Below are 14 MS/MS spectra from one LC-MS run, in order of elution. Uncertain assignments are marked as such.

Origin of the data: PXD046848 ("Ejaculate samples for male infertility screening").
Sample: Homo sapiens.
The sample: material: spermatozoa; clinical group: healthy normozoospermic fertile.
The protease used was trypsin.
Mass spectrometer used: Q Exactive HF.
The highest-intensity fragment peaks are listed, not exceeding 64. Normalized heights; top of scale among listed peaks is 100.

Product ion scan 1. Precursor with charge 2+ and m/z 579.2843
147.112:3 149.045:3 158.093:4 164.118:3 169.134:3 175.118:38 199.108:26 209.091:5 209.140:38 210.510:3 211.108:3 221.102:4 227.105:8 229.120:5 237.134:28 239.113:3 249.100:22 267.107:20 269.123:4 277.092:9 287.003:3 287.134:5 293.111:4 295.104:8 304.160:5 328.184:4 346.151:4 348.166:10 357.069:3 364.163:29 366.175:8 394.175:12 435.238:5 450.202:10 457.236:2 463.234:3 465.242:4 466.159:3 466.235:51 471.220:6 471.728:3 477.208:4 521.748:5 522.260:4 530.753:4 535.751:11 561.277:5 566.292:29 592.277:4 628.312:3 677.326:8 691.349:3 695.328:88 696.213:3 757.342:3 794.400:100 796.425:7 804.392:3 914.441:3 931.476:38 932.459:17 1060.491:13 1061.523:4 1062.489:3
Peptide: PEHVEVYER
Certainty: 0.99
Labelled peaks:
m/z 158.093: y1-NH3
m/z 175.118: y1
m/z 199.108: a2
m/z 209.091: b2-H2O
m/z 209.140: int HV-CO
m/z 211.108: int VE-H2O
m/z 227.105: b2
m/z 229.120: int VE
m/z 237.134: int HV
m/z 239.113: int EH-CO
m/z 249.100: int EH-H2O
m/z 267.107: int EH
m/z 287.134: y2-NH3
m/z 293.111: int YE
m/z 304.160: y2
m/z 328.184: int VEV
m/z 346.151: b3-H2O
m/z 348.166: y5^2+
m/z 364.163: b3
m/z 366.175: int EHV
m/z 450.202: y3-NH3
m/z 457.236: y7-H2O^2+
m/z 463.234: b4
m/z 465.242: int HVEV
m/z 466.235: y7^2+
m/z 521.748: y8-H2O^2+
m/z 530.753: y8^2+
m/z 566.292: y4
m/z 592.277: b5
m/z 677.326: y5-H2O
m/z 691.349: b6
m/z 695.328: y5
m/z 794.400: y6
m/z 914.441: y7-NH3
m/z 931.476: y7
m/z 1060.491: y8

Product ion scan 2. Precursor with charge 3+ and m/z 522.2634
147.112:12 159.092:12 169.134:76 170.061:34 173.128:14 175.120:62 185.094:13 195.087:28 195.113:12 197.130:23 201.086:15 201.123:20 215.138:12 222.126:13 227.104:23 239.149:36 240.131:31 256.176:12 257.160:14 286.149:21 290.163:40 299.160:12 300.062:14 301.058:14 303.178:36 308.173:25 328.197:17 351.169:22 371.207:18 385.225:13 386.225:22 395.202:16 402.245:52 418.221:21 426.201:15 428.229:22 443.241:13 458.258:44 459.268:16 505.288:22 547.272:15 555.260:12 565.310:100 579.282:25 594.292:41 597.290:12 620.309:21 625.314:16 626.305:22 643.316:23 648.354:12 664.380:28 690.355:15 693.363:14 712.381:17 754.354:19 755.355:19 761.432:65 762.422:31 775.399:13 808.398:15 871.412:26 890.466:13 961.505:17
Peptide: RQQETLDVGSFQR selected as M+1
Certainty: 0.90
Labelled peaks:
m/z 175.120: y1
m/z 286.149: y2-NH3
m/z 303.178: y2
m/z 385.225: a3
m/z 594.292: y5
m/z 625.314: b5-H2O
m/z 643.316: b5
m/z 693.363: y6
m/z 808.398: y7
m/z 871.412: b7

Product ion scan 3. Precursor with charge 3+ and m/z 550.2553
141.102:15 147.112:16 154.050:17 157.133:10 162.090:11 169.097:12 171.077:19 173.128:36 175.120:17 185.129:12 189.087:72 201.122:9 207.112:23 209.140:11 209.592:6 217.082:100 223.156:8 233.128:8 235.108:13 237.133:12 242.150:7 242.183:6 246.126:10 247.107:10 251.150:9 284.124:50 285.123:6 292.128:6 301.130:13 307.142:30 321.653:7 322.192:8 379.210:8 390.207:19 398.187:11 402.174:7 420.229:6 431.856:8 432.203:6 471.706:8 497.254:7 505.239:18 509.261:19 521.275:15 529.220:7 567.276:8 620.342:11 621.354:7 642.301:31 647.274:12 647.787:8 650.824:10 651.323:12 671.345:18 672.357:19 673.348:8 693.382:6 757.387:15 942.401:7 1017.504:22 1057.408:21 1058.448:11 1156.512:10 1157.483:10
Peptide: SEMPADPYHVTIC(cam)K selected as M+1
Certainty: 0.99
Labelled peaks:
m/z 147.112: y1
m/z 189.087: a2
m/z 217.082: b2
m/z 284.124: int PAD
m/z 307.142: y2
m/z 379.210: y6^2+
m/z 420.229: y3
m/z 509.261: y8^2+
m/z 521.275: y4
m/z 620.342: y5
m/z 642.301: y11-NH3^2+
m/z 650.824: y11^2+
m/z 651.323: y11^2+ iso1
m/z 1017.504: y8

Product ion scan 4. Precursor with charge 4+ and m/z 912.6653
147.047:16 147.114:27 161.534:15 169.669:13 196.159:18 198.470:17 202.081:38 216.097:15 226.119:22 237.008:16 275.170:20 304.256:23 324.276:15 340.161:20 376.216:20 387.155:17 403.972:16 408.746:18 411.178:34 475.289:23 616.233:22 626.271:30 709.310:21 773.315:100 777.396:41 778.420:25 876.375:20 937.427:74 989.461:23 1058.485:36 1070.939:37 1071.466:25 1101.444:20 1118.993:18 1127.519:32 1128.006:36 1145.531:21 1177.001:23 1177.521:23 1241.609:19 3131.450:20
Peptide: C(cam)IHSGAM(ox)PQN(deam)YQDSLGHEVIVNNQC(cam)STNSLQK selected as M+1
Certainty: 0.60
Alternative assignments: C(cam)IHSGAM(ox)PQNYQ(deam)DSLGHEVIVNNQC(cam)STNSLQK selected as M+1 0.15; C(cam)IHSGAM(ox)PQ(deam)NYQDSLGHEVIVNNQC(cam)STNSLQK selected as M+1 0.10
Labelled peaks for the first candidate:
m/z 147.114: y1
m/z 202.081: int NS
m/z 216.097: int TN
m/z 226.119: int PQ
m/z 275.170: y2
m/z 387.155: b7^2+
m/z 411.178: b3
m/z 475.289: y4
m/z 626.271: b6
m/z 709.310: b7-CH4SO
m/z 773.315: b7
m/z 777.396: y7
m/z 937.427: y8
m/z 1071.466: b19^2+
m/z 1118.993: b20-H2O^2+
m/z 1128.006: b20^2+
m/z 1177.521: b21^2+
m/z 3131.450: y28-H2O

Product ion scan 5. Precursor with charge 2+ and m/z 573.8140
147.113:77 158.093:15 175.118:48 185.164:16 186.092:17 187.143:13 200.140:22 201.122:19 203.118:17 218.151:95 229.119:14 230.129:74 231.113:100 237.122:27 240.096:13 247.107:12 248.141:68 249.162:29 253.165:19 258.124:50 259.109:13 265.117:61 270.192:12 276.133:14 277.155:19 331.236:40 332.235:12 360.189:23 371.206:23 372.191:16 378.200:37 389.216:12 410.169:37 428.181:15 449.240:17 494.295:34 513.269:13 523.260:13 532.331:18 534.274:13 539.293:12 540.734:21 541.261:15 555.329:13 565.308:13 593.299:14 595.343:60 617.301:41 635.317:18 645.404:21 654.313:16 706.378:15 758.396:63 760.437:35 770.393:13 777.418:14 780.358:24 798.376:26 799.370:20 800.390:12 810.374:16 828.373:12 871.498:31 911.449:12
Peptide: QFLYTYIAK
Certainty: 0.99
Labelled peaks:
m/z 147.113: y1
m/z 200.140: y2-H2O
m/z 201.122: y2-NH3
m/z 218.151: y2
m/z 237.122: int YT-CO
m/z 247.107: int YT-H2O
m/z 248.141: a2
m/z 258.124: b2-H2O
m/z 259.109: b2-NH3
m/z 265.117: int YT
m/z 276.133: b2
m/z 277.155: int LY
m/z 331.236: y3
m/z 360.189: int LYT-H2O
m/z 371.206: b3-H2O
m/z 372.191: b3-NH3
m/z 378.200: int LYT
m/z 389.216: b3
m/z 410.169: int YTY-H2O
m/z 428.181: int YTY
m/z 449.240: int TYIA
m/z 494.295: y4
m/z 534.274: b4-H2O
m/z 541.261: int LYTY
m/z 565.308: precursor-NH3^2+
m/z 595.343: y5
m/z 635.317: b5-H2O
m/z 758.396: y6
m/z 798.376: b6-H2O
m/z 799.370: b6-NH3
m/z 871.498: y7
m/z 911.449: b7-H2O

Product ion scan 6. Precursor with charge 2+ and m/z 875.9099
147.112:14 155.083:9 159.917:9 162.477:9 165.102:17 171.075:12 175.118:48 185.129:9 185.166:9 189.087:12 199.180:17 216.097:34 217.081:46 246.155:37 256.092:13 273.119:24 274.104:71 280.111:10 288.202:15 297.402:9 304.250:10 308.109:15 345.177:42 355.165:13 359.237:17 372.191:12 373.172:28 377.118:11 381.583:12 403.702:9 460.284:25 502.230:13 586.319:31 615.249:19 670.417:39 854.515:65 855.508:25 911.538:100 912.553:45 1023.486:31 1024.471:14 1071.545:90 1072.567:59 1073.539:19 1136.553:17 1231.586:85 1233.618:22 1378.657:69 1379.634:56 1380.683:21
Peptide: SQ(deam)GVFC(cam)C(cam)GPSPLTAIR
Certainty: 0.98
Labelled peaks:
m/z 175.118: y1
m/z 185.129: int AI
m/z 189.087: a2
m/z 217.081: b2
m/z 256.092: b3-H2O
m/z 274.104: b3
m/z 288.202: y2
m/z 345.177: a4
m/z 355.165: b4-H2O
m/z 359.237: y3
m/z 373.172: b4
m/z 460.284: y4
m/z 502.230: b5-H2O
m/z 670.417: y6
m/z 854.515: y8
m/z 911.538: y9
m/z 1071.545: y10
m/z 1231.586: y11
m/z 1378.657: y12

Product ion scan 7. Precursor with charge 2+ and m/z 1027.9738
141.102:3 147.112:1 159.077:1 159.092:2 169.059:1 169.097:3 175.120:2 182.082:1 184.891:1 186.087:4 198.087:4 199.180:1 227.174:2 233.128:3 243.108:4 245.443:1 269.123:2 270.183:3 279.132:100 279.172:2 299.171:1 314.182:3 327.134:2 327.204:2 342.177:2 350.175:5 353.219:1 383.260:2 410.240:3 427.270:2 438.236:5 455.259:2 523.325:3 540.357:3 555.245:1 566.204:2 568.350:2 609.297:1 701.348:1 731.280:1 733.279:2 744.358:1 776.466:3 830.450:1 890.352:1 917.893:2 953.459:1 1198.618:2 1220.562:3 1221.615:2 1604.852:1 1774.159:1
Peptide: GQGVLIGNWTGDYEGGTAPY
Certainty: 0.90
Labelled peaks:
m/z 141.102: int AP-CO
m/z 159.077: int TG
m/z 159.092: immonium W
m/z 169.059: b2-NH3
m/z 169.097: int AP
m/z 182.082: y1
m/z 186.087: b2
m/z 199.180: int LI-CO
m/z 227.174: int LI
m/z 243.108: b3
m/z 270.183: int GVL
m/z 279.132: y2
m/z 314.182: a4
m/z 342.177: b4
m/z 350.175: y3
m/z 438.236: b5-NH3
m/z 455.259: b5
m/z 568.350: b6

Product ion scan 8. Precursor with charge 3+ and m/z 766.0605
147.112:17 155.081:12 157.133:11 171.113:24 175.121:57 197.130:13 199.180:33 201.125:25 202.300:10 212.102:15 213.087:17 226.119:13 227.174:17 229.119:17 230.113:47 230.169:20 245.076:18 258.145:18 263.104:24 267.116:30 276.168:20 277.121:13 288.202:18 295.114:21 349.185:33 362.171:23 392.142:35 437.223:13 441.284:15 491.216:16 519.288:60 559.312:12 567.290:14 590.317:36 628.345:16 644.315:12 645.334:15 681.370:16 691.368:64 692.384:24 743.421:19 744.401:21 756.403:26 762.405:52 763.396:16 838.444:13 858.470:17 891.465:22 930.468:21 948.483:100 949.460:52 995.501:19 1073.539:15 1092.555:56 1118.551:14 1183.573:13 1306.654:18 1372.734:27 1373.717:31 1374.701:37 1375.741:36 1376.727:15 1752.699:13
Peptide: TQAGGLGISGFTSGLGEATAGLSSR selected as M+1
Certainty: 0.90
Labelled peaks:
m/z 175.121: y1
m/z 212.102: b2-H2O
m/z 213.087: b2-NH3
m/z 230.113: b2
m/z 258.145: int GIS
m/z 349.185: y3
m/z 437.223: y9-H2O^2+
m/z 519.288: y5
m/z 567.290: b7-H2O
m/z 590.317: y6
m/z 691.368: y7
m/z 744.401: y8-H2O
m/z 762.405: y8
m/z 891.465: y9
m/z 930.468: y10-H2O
m/z 948.483: y10
m/z 1073.539: b12-NH3
m/z 1306.654: y14

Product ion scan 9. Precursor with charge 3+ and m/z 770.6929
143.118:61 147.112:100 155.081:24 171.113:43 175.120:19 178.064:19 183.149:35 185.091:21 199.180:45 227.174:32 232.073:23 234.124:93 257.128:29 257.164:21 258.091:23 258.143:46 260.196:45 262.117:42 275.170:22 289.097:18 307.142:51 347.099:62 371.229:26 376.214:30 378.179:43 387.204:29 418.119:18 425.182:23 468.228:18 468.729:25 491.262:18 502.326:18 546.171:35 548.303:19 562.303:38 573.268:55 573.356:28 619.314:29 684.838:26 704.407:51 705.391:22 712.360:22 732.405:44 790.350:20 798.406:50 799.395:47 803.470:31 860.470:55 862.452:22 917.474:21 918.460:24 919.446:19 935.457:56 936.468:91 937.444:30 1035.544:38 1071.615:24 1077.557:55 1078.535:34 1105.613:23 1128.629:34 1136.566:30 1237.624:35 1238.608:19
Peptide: ILC(cam)ADPC(cam)C(cam)QIC(cam)NVMALEIK selected as M+2
Certainty: 0.90
Labelled peaks:
m/z 147.112: y1
m/z 199.180: a2
m/z 227.174: b2
m/z 260.196: y2
m/z 347.099: int C(cam)AD
m/z 371.229: y3-H2O
m/z 387.204: b3
m/z 418.119: int PC(cam)C(cam)
m/z 502.326: y4
m/z 573.268: b5
m/z 573.356: y5
m/z 704.407: y6
m/z 803.470: y7
m/z 1077.557: y9

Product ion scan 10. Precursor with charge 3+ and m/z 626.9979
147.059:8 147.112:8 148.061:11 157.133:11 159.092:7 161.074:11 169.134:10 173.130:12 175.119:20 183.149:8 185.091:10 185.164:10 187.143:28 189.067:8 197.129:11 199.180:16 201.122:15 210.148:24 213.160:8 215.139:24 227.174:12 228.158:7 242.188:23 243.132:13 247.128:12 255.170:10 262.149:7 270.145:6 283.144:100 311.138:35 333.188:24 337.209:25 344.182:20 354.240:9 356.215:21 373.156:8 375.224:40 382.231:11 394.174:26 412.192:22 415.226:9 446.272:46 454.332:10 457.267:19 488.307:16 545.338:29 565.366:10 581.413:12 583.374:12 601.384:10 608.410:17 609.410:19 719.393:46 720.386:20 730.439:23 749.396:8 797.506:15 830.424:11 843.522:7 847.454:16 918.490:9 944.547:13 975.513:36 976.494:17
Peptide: GMTTLLSSLGAQC(pam)VIASR
Certainty: 0.90
Labelled peaks:
m/z 161.074: a2
m/z 175.119: y1
m/z 189.067: b2
m/z 262.149: y2
m/z 333.188: y3
m/z 373.156: b4-H2O
m/z 415.226: y7-H2O^2+
m/z 446.272: y4
m/z 545.338: y5
m/z 719.393: y6
m/z 830.424: y7-NH3
m/z 847.454: y7
m/z 918.490: y8
m/z 975.513: y9

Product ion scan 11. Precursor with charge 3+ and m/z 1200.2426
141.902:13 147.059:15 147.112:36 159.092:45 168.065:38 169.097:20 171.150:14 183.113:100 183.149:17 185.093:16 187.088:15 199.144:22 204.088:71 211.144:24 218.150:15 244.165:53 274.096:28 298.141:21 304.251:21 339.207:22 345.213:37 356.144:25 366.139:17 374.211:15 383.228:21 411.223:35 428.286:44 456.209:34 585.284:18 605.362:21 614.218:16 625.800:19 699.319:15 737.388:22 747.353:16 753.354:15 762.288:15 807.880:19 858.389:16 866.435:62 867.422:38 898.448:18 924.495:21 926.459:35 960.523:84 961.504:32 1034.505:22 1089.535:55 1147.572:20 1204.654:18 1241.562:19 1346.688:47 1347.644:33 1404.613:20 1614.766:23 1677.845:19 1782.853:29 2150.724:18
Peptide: QEAARPC(cam)IPSGTLEASFPAPLYSDDYLSLEGSR selected as M+1
Certainty: 0.60
Labelled peaks:
m/z 625.800: b12-H2O^2+
m/z 747.353: b14-NH3^2+
m/z 807.880: y14^2+
m/z 924.495: y8
m/z 926.459: b8
m/z 1241.562: y11
m/z 1404.613: y12
m/z 1614.766: y14
m/z 1782.853: y16

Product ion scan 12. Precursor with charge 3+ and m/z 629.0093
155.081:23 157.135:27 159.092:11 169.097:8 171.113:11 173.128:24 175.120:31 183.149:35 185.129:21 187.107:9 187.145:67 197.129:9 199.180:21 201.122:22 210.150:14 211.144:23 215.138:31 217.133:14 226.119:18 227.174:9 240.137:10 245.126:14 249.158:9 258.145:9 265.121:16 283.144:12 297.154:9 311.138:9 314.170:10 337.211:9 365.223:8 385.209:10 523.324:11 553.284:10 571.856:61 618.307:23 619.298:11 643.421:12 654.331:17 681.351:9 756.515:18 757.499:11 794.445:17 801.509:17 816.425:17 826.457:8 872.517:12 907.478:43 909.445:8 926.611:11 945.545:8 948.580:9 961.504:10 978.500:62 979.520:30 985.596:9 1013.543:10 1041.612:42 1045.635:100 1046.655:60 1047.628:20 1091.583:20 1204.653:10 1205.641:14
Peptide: LAGPAAAELLAAT(-h2o)VSTGFSR
Certainty: 0.30
Labelled peaks:
m/z 157.135: a2
m/z 175.120: y1
m/z 185.129: b2
m/z 226.119: int AGP
m/z 240.137: int PAA
m/z 245.126: y2-NH3
m/z 297.154: int AGPA
m/z 314.170: int AEL
m/z 385.209: int AAEL
m/z 654.331: y6
m/z 681.351: b8
m/z 794.445: b9
m/z 907.478: y9
m/z 978.500: y10
m/z 1091.583: y11
m/z 1204.653: y12

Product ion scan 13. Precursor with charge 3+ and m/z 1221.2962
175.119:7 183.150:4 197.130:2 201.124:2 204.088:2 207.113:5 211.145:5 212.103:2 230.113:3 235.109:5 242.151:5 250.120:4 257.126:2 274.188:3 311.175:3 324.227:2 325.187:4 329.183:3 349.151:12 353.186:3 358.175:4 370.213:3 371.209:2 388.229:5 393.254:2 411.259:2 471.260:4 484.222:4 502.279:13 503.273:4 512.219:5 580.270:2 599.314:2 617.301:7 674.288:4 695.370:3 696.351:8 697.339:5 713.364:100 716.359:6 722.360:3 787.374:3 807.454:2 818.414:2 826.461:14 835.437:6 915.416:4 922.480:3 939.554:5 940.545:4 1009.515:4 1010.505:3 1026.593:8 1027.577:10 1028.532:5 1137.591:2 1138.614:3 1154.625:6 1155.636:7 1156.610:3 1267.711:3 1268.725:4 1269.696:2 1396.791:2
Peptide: SFNYPLLSSPGDQFEIQLTQQLQSLIPNNNVR selected as M+1
Certainty: 0.90
Labelled peaks:
m/z 175.119: y1
m/z 183.150: int PL-CO
m/z 201.124: int LS
m/z 207.113: a2
m/z 211.145: int PL
m/z 212.103: int PN
m/z 230.113: int TQ
m/z 235.109: b2
m/z 242.151: int IQ
m/z 257.126: int QQ
m/z 274.188: y2
m/z 311.175: int LQS-H2O
m/z 324.227: int PLL
m/z 325.187: int IPN
m/z 329.183: int LQS
m/z 349.151: b3
m/z 358.175: int TQQ
m/z 371.209: y3-NH3
m/z 388.229: y3
m/z 411.259: int PLLS
m/z 471.260: int QLTQ
m/z 484.222: a4
m/z 502.279: y4
m/z 512.219: b4
m/z 696.351: y6-NH3
m/z 713.364: y6
m/z 722.360: b6
m/z 818.414: b7-NH3
m/z 826.461: y7
m/z 835.437: b7
m/z 922.480: b8
m/z 939.554: y8
m/z 1009.515: b9
m/z 1137.591: y10-NH3
m/z 1154.625: y10
m/z 1155.636: y10 iso1
m/z 1267.711: y11
m/z 1268.725: y11 iso1

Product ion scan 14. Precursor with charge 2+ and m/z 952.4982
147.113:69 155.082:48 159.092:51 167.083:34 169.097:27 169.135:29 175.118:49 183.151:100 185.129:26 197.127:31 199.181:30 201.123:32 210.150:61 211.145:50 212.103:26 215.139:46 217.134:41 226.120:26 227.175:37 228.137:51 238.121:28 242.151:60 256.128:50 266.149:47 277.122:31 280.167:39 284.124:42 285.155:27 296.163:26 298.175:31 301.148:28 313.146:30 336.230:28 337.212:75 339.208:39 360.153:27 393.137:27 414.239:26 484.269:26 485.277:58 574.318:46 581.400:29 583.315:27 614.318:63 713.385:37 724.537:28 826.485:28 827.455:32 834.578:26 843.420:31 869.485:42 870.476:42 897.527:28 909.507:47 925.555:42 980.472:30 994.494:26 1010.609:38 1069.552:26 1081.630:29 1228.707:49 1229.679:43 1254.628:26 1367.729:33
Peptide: GPGTSFEFALAIVEALN(-nh3)GK
Certainty: 0.70
Labelled peaks:
m/z 147.113: y1
m/z 155.082: b2
m/z 212.103: b3
m/z 238.121: int PGT-H2O
m/z 256.128: int PGT
m/z 284.124: y3-NH3
m/z 285.155: a4
m/z 301.148: y3
m/z 313.146: b4
m/z 414.239: y4
m/z 485.277: y5
m/z 614.318: y6
m/z 713.385: y7
m/z 1081.630: y11
m/z 1228.707: y12